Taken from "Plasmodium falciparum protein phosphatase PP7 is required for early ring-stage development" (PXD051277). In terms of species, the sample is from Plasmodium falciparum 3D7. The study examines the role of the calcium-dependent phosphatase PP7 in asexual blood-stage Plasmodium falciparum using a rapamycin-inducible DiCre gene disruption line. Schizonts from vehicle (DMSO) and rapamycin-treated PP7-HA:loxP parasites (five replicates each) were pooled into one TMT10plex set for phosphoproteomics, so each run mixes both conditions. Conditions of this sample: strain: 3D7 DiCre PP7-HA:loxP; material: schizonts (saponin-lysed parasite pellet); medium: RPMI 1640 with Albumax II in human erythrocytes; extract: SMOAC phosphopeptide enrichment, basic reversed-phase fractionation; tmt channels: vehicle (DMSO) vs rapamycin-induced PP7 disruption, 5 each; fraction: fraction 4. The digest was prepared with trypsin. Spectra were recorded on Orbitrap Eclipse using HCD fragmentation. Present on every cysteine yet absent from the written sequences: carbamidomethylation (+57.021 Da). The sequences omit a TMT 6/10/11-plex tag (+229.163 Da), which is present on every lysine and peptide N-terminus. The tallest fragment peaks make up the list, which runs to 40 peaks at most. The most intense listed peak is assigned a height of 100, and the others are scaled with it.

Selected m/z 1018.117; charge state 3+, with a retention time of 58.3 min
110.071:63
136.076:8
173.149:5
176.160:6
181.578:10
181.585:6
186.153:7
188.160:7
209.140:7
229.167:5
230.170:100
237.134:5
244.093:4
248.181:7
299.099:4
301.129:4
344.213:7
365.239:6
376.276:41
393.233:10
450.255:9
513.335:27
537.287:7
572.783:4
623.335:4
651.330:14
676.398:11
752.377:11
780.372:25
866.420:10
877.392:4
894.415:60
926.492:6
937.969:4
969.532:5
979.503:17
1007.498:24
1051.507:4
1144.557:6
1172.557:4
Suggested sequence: YGSNENLHVNS(ph)DEENDSYYHK (prob. 95%)
Matched intensity: 86% | Bond coverage: 12 of 20 | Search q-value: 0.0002 | Taxon: Plasmodium falciparum | Precursor neutral mass: 3051.329 Da | Residues whose order the peaks leave open: V9-D16, S17-Y18
Peak identities: 376.28 [y1 +K], 513.34 [y2 +H], 676.40 [y3 +Y], 926.49 [y5 +SY], 393.23 [b1 +Y], 450.26 [b2 +G], 537.29 [b3 +S], 651.33 [b4 +N], 780.37 [b5 +E], 894.42 [b6 +N], 1007.50 [b7 +L], 1144.56 [b8 +H], 572.78 [b8++], 877.39 [b6-NH3], 365.24 [a1], 623.34 [a4], 752.38 [a5], 866.42 [a6], 979.50 [a7], 209.14 [int HV-CO], 237.13 [int HV], 244.09 [int NE], 301.13 [int YH], 110.07 [imm(H)], 136.08 [imm(Y)], 230.17 [tag ion]